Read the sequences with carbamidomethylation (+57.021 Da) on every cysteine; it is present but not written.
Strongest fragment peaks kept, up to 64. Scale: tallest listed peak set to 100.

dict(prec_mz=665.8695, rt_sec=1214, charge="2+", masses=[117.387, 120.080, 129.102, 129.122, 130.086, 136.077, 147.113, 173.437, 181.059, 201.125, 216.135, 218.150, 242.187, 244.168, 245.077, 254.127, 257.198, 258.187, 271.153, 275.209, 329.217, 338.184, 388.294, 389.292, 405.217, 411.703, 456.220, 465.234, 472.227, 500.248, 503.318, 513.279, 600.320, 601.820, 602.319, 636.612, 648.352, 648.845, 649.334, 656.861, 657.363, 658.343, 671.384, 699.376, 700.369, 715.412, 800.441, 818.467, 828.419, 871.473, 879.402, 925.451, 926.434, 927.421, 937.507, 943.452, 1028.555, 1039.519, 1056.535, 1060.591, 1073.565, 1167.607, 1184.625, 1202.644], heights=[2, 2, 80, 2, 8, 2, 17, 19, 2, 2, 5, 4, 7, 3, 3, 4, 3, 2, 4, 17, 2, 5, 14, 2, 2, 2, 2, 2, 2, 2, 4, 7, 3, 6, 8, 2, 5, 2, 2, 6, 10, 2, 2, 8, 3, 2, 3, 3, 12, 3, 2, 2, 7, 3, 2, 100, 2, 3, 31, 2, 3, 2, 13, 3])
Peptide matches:
1. NRLESVEDLKK, 0.99
Mods: none | Calculated monoisotopic mass: 1329.7252 Da | Precursor mass error: -0.6 ppm | Explained intensity: 77% | Cleavages seen: 8 of 10 | Species: Fusobacterium nucleatum | Order not shown by the fragments: N1-R2, L3-E4
Peaks accounted for: 147.113: y1, 275.209: y2, 388.294: y3, 503.318: y4, 818.467: y7, 1060.591: y9, 271.153: b2, 513.279: b4, 600.320: b5, 699.376: b6, 828.419: b7, 943.452: b8, 472.227: b8²⁺, 1056.535: b9, 1184.625: b10, 129.102: y1-H2O, 130.086: y1-NH3, 257.198: y2-H2O, 800.441: y7-H2O, 254.127: b2-NH3, 925.451: b8-H2O, 926.434: b8-NH3, 1039.519: b9-NH3, 1167.607: b10-NH3, 671.384: a6, 656.861: prec-H2O²⁺, 657.363: prec-NH3²⁺, 242.187: LK internal, 245.077: ED internal

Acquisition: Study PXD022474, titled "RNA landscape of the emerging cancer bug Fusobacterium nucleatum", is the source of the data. Source organism: Fusobacterium nucleatum subsp. nucleatum ATCC 23726. Recorded for this sample: strain: ATCC 23726. Peptides were generated by digestion with trypsin. Instrument: Orbitrap Fusion; fragmentation: HCD.